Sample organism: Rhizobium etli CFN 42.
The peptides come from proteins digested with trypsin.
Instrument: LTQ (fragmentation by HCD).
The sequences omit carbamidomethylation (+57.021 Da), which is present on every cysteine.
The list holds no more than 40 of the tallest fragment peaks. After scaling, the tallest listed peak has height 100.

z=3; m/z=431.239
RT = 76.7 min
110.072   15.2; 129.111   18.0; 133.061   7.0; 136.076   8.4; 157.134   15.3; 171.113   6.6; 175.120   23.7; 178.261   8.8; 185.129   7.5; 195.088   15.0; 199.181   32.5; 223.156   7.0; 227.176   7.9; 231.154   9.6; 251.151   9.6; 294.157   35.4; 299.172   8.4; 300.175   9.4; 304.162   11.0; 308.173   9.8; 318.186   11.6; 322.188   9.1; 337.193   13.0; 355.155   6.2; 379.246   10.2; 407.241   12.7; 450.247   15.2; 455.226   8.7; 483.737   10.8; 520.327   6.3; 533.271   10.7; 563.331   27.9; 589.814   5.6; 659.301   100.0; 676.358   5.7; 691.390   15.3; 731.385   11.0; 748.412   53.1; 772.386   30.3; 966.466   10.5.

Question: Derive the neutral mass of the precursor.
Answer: It comes to 1290.695 Da, via (m/z − 1.00728) × 3.

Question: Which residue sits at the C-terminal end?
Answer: Residue: arginine (R).

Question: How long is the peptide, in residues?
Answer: The peptide has 11 residues.

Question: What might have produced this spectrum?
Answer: LLVGHLPEEER (very high, 99%)

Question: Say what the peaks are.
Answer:
| m/z | ion |
|---|---|
| 175.12 | y1 |
| 304.16 | y2 |
| 659.30 | y5 |
| 772.39 | y6 |
| 455.23 | y7++ |
| 966.47 | y8 |
| 483.74 | y8++ |
| 533.27 | y9++ |
| 589.81 | y10++ |
| 227.18 | b2 |
| 520.33 | b5 |
| 199.18 | a2 |
| 195.09 | internal-GH |
| 223.16 | internal-HL-CO |
| 251.15 | internal-HL |
| 294.16 | internal-VGH |
| 308.17 | internal-GHL |
| 407.24 | internal-LVGH |
| 110.07 | Imm-H |

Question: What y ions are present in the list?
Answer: y1, y2, y5, y6, y7, y8, y9 and y10.

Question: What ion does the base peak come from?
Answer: The ion observed at m/z 659.301 is y5. It represents the last 5 residues (PEEER), charge 1+.

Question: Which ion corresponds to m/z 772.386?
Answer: m/z 772.386 corresponds to y6, i.e. the last 6 residues (LPEEER), charge 1+.

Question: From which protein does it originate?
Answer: Transcriptional regulator protein, IclR family (RHE_PE00298, Q2K0T8), residues 169 to 179.